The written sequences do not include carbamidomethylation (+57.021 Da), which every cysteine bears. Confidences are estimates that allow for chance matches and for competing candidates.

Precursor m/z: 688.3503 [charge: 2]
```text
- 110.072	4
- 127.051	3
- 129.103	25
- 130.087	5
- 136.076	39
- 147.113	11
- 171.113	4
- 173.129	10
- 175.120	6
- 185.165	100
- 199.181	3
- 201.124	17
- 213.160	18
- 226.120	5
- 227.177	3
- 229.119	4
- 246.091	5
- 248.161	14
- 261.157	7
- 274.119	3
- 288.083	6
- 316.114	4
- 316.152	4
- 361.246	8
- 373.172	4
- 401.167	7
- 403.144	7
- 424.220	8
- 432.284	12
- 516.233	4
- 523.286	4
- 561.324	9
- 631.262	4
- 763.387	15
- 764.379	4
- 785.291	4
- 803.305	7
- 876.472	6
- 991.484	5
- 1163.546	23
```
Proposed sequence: VIGDDLSDEAITK
Conf.: 0.99
Next best: n/a
Calculated mass: 1374.6878 Da; Precursor mass error: -1.3 ppm; Intensity explained: 73%; Protein match: Citrate synthase, mitochondrial (cit-1, P34085); Taxon: Neurospora crassa; Order taken from the database: V1-I2, G3-D4, S7-D8
Peak identities:
- 129.103: y1-H2O
- 130.087: y1-NH3
- 147.113: y1
- 171.113: int IG
- 173.129: int LS-CO
- 185.165: a2
- 201.124: int LS
- 213.160: b2
- 229.119: int DL
- 248.161: y2
- 288.083: int GDD
- 316.114: int DEA
- 316.152: int DLS
- 361.246: y3
- 401.167: int IGDD
- 403.144: int SDEA
- 432.284: y4
- 561.324: y5
- 763.387: y7
- 876.472: y8
- 991.484: y9
- 1163.546: y11

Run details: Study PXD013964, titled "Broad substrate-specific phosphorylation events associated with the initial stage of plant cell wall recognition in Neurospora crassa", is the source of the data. The sample derives from Neurospora crassa. Sample details: strain: FGSC 2489; genotype: wild type; medium: Vogel's salts, pre-grown on 2% sucrose; treatment: D-xylose; dose: 2 mM; time: 2 minute. Peptides were produced with trypsin as the protease. Spectrometer: Q Exactive.